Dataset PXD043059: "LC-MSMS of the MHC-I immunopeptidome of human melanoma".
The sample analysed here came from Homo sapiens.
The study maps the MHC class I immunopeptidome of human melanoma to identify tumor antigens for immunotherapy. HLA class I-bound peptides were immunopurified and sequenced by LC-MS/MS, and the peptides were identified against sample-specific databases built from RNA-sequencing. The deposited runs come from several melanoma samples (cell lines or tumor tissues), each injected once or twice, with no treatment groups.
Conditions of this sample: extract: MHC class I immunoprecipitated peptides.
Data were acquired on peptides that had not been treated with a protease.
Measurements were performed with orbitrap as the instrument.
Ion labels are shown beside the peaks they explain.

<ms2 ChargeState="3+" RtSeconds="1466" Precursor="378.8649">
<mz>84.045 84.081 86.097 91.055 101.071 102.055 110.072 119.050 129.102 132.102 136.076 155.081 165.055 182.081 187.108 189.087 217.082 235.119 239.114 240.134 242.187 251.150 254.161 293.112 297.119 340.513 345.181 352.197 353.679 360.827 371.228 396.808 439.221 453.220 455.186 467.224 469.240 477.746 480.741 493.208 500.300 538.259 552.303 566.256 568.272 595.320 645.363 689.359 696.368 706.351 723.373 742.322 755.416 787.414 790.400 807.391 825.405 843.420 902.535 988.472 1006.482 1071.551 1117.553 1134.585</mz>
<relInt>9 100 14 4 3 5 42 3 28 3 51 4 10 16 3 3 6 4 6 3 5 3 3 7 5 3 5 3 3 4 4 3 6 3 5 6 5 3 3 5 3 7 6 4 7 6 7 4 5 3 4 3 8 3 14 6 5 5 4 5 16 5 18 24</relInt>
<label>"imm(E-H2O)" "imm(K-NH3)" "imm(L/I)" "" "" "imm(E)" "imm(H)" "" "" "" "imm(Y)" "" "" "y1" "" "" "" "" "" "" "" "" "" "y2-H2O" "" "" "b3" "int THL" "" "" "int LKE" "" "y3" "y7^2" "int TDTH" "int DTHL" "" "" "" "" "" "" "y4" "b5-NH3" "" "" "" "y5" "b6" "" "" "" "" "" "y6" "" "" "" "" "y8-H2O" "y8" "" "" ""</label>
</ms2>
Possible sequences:
1. KTDTHLKEY [0.99]
Modifications: none
Formula: C50H79N13O17
Calculated monoisotopic mass: 1133.5717 Da
Mass error: +1.0 ppm
Matched intensity: 58%
Cleavages seen: 7 of 8
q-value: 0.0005
Protein match: Dynein axonemal intermediate chain 3 (DNAI3, Q8IWG1)
Precursor neutral mass: 1133.573 Da
Order not fixed by the main ion series: K7-E8